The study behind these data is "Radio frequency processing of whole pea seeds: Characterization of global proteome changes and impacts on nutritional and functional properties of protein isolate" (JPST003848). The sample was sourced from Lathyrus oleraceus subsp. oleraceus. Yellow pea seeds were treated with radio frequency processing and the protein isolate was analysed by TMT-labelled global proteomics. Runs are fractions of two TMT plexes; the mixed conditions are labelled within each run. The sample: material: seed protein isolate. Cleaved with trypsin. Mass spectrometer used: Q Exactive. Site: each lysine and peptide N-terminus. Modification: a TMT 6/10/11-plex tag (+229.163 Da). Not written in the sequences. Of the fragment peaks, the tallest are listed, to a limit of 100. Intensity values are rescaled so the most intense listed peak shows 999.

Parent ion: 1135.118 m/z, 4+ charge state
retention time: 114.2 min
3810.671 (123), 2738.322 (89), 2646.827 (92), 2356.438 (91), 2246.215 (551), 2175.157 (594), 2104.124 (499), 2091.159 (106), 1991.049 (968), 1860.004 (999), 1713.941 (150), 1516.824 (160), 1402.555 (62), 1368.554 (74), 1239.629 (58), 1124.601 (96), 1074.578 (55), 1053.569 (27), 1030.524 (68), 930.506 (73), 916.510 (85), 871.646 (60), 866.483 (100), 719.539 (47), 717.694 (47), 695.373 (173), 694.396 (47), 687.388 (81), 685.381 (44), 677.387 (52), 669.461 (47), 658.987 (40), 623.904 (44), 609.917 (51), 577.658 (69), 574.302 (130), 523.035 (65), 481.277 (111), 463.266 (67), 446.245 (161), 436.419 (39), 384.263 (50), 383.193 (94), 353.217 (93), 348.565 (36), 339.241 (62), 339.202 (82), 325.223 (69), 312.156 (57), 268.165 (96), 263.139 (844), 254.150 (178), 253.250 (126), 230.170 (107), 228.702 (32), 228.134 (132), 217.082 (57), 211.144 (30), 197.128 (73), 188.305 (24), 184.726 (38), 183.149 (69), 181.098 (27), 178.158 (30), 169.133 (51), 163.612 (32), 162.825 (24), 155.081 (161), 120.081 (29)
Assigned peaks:
120.081,imm. F
155.081,int PG
169.133,int PV-CO
183.149,int IP-CO
197.128,int PV
211.144,int IP
217.082,int SE
228.134,int VQ
230.170,intact tag
254.150,int PGV
263.139,y2
268.165,int IPG
312.156,int VDP
339.202,int QPI
353.217,int PGVV
383.193,int DPVA
446.245,b2
481.277,int PGVVQ
574.302,b3
687.388,b4
694.396,b8^2
930.506,b12^2
1030.524,b7
1516.824,b9
1713.941,b11-NH3
1860.004,b12
1991.049,b13
2104.124,b14
2175.157,b15
2246.215,b16
Peptide: TDQIEVDKETLEMLAALGMSEIPGVVQVDPVAVQPIPF
Certainty: 0.90
Other possibilities: none close
PTMs: only the fixed ones
Elemental formula: C198[13C]8H336N44[15N]2O63S2
Neutral mass: 4536.443 Da
Peptide ends: one end was not made by the enzyme
Residues whose order the peaks leave open: T1-D2, E5-D7, T10-E12, L17-I36, P37-F38